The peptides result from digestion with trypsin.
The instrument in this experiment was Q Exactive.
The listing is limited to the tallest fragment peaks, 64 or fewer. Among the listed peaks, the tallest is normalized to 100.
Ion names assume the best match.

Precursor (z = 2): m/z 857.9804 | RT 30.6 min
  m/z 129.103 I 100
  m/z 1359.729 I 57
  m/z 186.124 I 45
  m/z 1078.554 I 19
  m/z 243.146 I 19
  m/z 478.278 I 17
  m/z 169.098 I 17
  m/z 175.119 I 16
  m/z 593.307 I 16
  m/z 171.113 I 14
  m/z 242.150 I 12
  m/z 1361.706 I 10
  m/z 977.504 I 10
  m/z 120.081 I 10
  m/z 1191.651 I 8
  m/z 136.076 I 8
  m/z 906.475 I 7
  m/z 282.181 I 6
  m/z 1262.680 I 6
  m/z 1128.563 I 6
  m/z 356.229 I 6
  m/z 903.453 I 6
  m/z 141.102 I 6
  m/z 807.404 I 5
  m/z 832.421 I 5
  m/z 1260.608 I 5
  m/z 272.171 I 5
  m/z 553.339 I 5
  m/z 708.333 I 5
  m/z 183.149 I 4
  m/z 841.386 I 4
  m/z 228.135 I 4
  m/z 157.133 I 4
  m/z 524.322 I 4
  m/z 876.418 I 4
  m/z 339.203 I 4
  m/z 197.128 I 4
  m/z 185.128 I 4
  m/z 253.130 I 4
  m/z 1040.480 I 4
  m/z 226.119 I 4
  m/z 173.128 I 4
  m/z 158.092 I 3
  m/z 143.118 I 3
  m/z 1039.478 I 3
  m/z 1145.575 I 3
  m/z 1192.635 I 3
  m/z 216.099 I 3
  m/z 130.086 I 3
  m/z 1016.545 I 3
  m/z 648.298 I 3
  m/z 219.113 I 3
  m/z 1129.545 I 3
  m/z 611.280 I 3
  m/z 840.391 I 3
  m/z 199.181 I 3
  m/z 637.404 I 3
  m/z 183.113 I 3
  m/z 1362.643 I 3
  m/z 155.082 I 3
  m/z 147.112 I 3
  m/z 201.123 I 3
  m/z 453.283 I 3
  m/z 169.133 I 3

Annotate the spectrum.
| m/z | ion |
|---|---|
| 175.119 | y1 +R |
| 478.278 | y4 +FVG |
| 593.307 | y5 +D |
| 708.333 | y6 +D |
| 807.404 | y7 +V |
| 906.475 | y8 +V |
| 977.504 | y9 +A |
| 1078.554 | y10 +T |
| 1262.680 | y12 +AI |
| 1359.729 | y13 +P |
| 171.113 | b2 +LG |
| 228.135 | b3 +G |
| 356.229 | b4 +K |
| 453.283 | b5 +P |
| 524.322 | b6 +A |
| 637.404 | b7 +I |
| 158.092 | y1-NH3 |
| 339.203 | b4-NH3 |
| 143.118 | a2 |
| 243.146 | internal-GGK |
| 282.181 | internal-PAI |
| 553.339 | internal-PAITAV |
| 120.081 | F immonium |

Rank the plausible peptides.
LGGKPAITAVVDDFVGR
Reliability: 99%

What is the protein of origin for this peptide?
Hemoglobin-like protein HbN (Modular protein) (Modular protein) (NITMOv2_4131, A0A0K2GHS1), residues 41 to 57.